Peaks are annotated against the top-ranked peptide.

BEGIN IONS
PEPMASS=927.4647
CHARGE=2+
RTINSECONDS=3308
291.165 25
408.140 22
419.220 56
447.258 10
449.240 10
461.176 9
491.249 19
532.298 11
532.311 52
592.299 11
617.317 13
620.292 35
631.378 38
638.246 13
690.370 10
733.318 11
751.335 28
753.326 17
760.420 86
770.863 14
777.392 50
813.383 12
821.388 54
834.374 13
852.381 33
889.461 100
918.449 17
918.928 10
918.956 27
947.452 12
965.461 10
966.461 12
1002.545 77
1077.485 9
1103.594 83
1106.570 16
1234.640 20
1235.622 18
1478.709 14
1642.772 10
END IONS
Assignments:
y3	291.165
y4	419.220
y5	532.311
y6	631.378
y7	760.420
y8	889.461
y9	1002.545
y10	1103.594
y11	1234.640
y13	1478.709
y14^2+	821.388
b4	491.249
b5	620.292
b6	751.335
b7	852.381
b8	965.461
b6-H2O	733.318
b7-H2O	834.374
b8-H2O	947.452
a5	592.299
prec-H2O^2+	918.449
prec-NH3^2+	918.956
int YDE	408.140
b8 isotope	966.461
Best hit: IVYDEMTLEEVIQSGK, 0.99
Modifications: none
Molecular formula: C81H132N18O29S
Precursor error: +1.1 ppm
Bonds covered: 12 of 15
Source protein: ATP-binding protein (NEF87_004730, A0ABY6HY34)
Position in protein: 379-394
Organism: Candidatus Lokiarchaeum
Neutral mass: 1852.915 Da
Residues the ladder does not order: I1-V2, S14-K16

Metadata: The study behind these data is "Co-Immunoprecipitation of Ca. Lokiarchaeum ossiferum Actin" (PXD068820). Species of origin: Candidatus Lokiarchaeum ossiferum. The sample: material: formaldehyde-crosslinked cell lysate; treatment: anti-Lokiactin antibody pull-down; extract: immunoprecipitation, on-bead digest. The proteins underwent trypsin digestion. Acquired on timsTOF HT.